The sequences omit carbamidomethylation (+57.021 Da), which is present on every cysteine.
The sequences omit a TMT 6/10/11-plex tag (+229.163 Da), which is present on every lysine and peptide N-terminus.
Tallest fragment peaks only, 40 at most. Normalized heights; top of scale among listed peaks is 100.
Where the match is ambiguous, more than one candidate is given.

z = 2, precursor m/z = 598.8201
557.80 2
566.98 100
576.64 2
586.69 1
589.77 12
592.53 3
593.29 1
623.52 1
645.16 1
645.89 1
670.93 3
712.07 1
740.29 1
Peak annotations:
589.77 → precursor-H2O^2
Potential peptides:
- TLAMTM(ox)QR (about even)
- TLAM(ox)TMQR (less likely)
Precursor neutral mass: 1195.626 Da

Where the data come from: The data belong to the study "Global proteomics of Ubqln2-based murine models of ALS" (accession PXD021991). Species listed for the study: Homo sapiens and Mus musculus. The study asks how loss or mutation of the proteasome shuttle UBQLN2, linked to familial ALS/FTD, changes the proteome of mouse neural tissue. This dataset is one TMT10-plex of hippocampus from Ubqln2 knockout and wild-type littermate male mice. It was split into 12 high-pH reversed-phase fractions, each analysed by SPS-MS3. Sample conditions: material: hippocampus; tmt channels: Ubqln2 knockout and wild type littermates mixed; method: TMT10-plex SPS-MS3, Orbitrap Fusion; fraction: 1. Enzyme used for proteolysis: trypsin. Fragmentation method: CID. MS2 resolution: low (0.5 m/z tolerance).